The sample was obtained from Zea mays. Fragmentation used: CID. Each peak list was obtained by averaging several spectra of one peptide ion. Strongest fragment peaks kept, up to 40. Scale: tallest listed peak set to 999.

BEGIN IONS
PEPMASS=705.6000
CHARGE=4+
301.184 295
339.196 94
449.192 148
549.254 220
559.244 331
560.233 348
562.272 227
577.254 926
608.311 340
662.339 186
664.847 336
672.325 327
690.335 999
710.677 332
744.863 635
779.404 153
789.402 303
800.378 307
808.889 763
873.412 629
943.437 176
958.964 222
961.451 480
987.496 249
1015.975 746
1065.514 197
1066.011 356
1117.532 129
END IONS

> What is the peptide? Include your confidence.
QSFDVIVN[Deamidated]GIEQC[Carbamidomethyl]IVEAHNNLHPGK
Estimated probability: 98%

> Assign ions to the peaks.
- y3, 301.184
- internal-SFDV, 449.192
- a5, 549.254
- b5-18, 559.244
- b5-17, 560.233
- b5, 577.254
- y11^2, 608.311
- a6, 662.339
- y12^2, 664.847
- b6-18, 672.325
- b6, 690.335
- y19^3, 710.677
- y13^2, 744.863
- y7, 779.404
- b7, 789.402
- y14-17^2, 800.378
- y14^2, 808.889
- y15^2, 873.412
- b9-18, 943.437
- b9, 961.451
- y9, 987.496
- y18^2, 1015.975
- y19^2, 1065.514
- y19^2 M+1, 1066.011

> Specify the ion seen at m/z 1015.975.
m/z: 1015.975 | Ion: y18^2 | Description: the last 18 residues (NGIEQCIVEAHNNLHPGK), charge 2+

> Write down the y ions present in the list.
y3, y7, y9, y11, y12, y13, y14, y15, y18 and y19.

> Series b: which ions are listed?
b5, b6, b7 and b9.

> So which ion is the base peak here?
m/z 690.335 = b6; the first 6 residues (QSFDVI), charge 1+.